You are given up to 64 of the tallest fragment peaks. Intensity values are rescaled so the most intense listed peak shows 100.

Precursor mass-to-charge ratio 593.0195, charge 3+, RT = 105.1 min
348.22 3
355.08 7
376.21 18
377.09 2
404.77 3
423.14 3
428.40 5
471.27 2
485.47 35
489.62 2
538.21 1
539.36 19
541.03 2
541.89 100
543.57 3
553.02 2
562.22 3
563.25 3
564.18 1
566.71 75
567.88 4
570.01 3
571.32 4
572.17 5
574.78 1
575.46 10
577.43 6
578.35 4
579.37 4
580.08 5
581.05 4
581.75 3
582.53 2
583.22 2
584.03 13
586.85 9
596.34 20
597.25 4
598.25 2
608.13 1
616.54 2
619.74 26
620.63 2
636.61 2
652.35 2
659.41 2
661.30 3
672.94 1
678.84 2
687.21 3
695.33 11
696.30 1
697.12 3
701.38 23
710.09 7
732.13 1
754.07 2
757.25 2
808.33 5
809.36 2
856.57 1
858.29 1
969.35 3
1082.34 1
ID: [+229.1629]-GVVPC[+57.0215]NILVGYK[+229.1629]
Conf.: 99%
PTMs: a TMT 6/10/11-plex tag on the N-terminus, carbamidomethylation on C5 and a TMT 6/10/11-plex tag on K12; Molecular formula: C76[13C]8H139N17[15N]2O20S; Monoisotopic mass: 1776.0374 Da; Explained intensity: 55%; Cleavages seen: 5 of 11; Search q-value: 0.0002; From protein: Serine incorporator 1 (Serinc1, Q9QZI8); Organism: Mus musculus; Stretches of unproven order: G1-I7
Ions assigned:
348.22 3 y4²⁺
355.08 7 unknown
376.21 18 y1
377.09 2 y1 isotope
404.77 3 y5²⁺
423.14 3 unknown
428.40 5 unknown
471.27 2 unknown
485.47 35 b7²⁺ or b3
489.62 2 unknown
538.21 1 unknown
539.36 19 y2
541.03 2 unknown
541.89 100 b8²⁺
543.57 3 unknown
553.02 2 unknown
562.22 3 unknown
563.25 3 unknown
564.18 1 unknown
566.71 75 unknown
567.88 4 unknown
570.01 3 unknown
571.32 4 unknown
572.17 5 unknown
574.78 1 unknown
575.46 10 unknown
577.43 6 unknown
578.35 4 unknown
579.37 4 y3-NH3
580.08 5 unknown
581.05 4 unknown
581.75 3 unknown
582.53 2 unknown
583.22 2 unknown
584.03 13 unknown
586.85 9 unknown
596.34 20 y3
597.25 4 y3 isotope
598.25 2 unknown
608.13 1 unknown
616.54 2 unknown
619.74 26 b10²⁺
620.63 2 unknown
636.61 2 unknown
652.35 2 unknown
659.41 2 unknown
661.30 3 unknown
672.94 1 unknown
678.84 2 unknown
687.21 3 unknown
695.33 11 y4
696.30 1 y4 isotope
697.12 3 unknown
701.38 23 b11²⁺
710.09 7 unknown
732.13 1 unknown
754.07 2 unknown
757.25 2 unknown
808.33 5 y5
809.36 2 y5 isotope
856.57 1 unknown
858.29 1 unknown
969.35 3 unknown
1082.34 1 unknown

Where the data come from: The biological source of the sample is Mus musculus. Proteolytic enzyme: trypsin. How were the ions fragmented? By CID. Fragments were measured at unit resolution, so match them within 0.5 m/z.